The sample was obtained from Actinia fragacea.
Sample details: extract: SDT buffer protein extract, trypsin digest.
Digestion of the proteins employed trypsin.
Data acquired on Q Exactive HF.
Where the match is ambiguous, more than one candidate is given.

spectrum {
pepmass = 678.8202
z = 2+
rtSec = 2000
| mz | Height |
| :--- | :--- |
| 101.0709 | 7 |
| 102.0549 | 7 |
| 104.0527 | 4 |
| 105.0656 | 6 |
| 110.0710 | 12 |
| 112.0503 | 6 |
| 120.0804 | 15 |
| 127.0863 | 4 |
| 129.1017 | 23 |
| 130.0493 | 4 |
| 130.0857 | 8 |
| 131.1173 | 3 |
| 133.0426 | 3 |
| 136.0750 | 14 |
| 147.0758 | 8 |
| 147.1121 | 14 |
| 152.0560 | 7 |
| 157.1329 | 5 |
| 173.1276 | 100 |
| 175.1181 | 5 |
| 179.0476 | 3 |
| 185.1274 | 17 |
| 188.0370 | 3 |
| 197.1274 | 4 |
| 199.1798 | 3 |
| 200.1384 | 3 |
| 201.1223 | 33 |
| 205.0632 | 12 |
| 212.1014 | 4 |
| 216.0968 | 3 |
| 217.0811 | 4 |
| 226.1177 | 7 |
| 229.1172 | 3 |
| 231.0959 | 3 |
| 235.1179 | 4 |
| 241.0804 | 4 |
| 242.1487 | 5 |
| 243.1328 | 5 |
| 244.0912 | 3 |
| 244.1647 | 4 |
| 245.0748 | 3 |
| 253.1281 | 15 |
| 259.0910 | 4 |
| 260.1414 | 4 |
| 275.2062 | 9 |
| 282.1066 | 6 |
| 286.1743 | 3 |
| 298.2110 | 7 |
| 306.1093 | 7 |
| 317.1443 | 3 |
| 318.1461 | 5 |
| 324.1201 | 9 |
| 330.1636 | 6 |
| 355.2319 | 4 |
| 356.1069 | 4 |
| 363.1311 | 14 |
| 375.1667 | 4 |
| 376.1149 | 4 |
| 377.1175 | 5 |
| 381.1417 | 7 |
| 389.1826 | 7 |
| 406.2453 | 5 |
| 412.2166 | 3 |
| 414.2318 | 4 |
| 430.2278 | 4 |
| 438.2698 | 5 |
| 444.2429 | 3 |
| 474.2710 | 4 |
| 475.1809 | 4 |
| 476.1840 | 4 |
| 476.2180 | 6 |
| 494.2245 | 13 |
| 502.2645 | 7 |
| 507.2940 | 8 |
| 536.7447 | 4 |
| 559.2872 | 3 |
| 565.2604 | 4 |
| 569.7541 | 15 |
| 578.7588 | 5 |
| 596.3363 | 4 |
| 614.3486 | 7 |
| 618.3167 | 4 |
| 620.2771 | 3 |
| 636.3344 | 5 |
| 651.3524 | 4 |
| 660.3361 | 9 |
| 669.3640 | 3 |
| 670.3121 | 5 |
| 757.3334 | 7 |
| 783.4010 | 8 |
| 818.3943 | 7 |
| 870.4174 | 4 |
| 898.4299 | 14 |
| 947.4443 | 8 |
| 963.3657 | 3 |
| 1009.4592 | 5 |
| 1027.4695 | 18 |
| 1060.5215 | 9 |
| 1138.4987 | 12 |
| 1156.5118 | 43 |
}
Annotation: 147.1121 -> y1 +K | 275.2062 -> y2 +K | 406.2453 -> y3 +M | 507.2940 -> y4 +T | 636.3344 -> y5 +E | 783.4010 -> y6 +F | 898.4299 -> y7 +D | 1027.4695 -> y8 +E | 1156.5118 -> y9 +E | 578.7588 -> y9^2 | 201.1223 -> b2 +SI | 330.1636 -> b3 +E | 129.1017 -> y1-H2O | 130.0857 -> y1-NH3 | 1009.4592 -> y8-H2O | 1138.4987 -> y9-H2O | 569.7541 -> y9-H2O^2 | 173.1276 -> a2 | 217.0811 -> int ED-CO | 231.0959 -> int ET | 241.0804 -> int EE-H2O | 243.1328 -> int IE | 245.0748 -> int ED | 259.0910 -> int EE | 260.1414 -> int MK | 102.0549 -> immonium E | 104.0527 -> immonium M | 120.0804 -> immonium F
Best candidate: SIEEDFETMKK
Match confidence: 99%
Calculated mass: 1355.6279 Da
Matched intensity: 48%
Bond coverage: 9 of 10
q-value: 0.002
Source protein: 60S ribosomal protein L3-like (LOC116289539, A0A6P8HIE7)
Residues: 145-155
Observed mass: 1355.626 Da
Stretches of unproven order: S1-I2